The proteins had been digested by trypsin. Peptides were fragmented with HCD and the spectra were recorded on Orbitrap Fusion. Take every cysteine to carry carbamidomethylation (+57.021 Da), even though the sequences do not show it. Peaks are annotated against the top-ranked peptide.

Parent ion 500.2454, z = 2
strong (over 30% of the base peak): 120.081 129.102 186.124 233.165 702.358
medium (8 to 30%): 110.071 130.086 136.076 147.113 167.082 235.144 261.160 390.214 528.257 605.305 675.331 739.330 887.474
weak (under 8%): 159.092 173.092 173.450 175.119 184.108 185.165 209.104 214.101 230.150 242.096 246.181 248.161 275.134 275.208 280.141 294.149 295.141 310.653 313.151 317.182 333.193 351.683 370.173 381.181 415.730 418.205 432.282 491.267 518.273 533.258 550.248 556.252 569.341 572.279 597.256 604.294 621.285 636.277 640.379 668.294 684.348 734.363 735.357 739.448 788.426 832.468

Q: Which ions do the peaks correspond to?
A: 147.113 is y1 +K, 294.149 is y2 +M(ox), 381.181 is y3 +S, 597.256 is y5 +SE, 668.294 is y6 +A, 739.330 is y7 +A, 370.173 is y7^2, 261.160 is b2 +FI, 129.102 is y1-H2O, 130.086 is y1-NH3, 230.150 is y2-CH4SO, 317.182 is y3-CH4SO, 533.258 is y5-CH4SO, 604.294 is y6-CH4SO, 675.331 is y7-CH4SO, 233.165 is a2, 120.081 is immonium F

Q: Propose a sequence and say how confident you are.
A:
- FIAASESM(ox)K - very high, 99%

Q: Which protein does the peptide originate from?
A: Lipoprotein (HMPREF0397_0888, D5RCF3), residues 38 to 46.

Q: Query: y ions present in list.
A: y1, y2, y3, y5, y6 and y7.

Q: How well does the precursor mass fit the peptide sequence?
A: +2.0 ppm, based on a calculated m/z of 500.2444.